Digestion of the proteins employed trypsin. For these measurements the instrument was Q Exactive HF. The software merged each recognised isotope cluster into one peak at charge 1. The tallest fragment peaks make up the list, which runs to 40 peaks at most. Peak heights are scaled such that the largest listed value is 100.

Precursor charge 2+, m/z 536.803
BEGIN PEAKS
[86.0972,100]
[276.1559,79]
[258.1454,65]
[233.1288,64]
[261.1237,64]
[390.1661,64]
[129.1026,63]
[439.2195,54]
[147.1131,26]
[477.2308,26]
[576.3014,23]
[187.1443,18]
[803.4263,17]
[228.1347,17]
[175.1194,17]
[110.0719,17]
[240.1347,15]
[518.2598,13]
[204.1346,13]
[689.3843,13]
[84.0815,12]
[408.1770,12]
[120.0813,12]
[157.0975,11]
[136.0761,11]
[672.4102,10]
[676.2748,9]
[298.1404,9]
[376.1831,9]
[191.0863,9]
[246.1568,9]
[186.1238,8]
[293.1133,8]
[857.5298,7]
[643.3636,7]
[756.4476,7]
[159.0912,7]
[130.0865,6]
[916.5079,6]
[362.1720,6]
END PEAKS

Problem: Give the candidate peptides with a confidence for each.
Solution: {"GVINLVTGDGK": "99%"}

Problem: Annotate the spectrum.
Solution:
imm K-17 84.0815
imm L/I 86.0972
a2 129.1026
y1-17 130.0865
y1 147.1131
b2 157.0975
y2-18 186.1238
y2 204.1346
int(VTG-18) 240.1347
int(VTG) 258.1454
y4 376.1831
y5 477.2308
y6 576.3014
y7 689.3843
y8 803.4263
y9 916.5079

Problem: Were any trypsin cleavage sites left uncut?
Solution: Missed sites: 0.

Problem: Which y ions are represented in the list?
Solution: y1, y2, y4, y5, y6, y7, y8 and y9.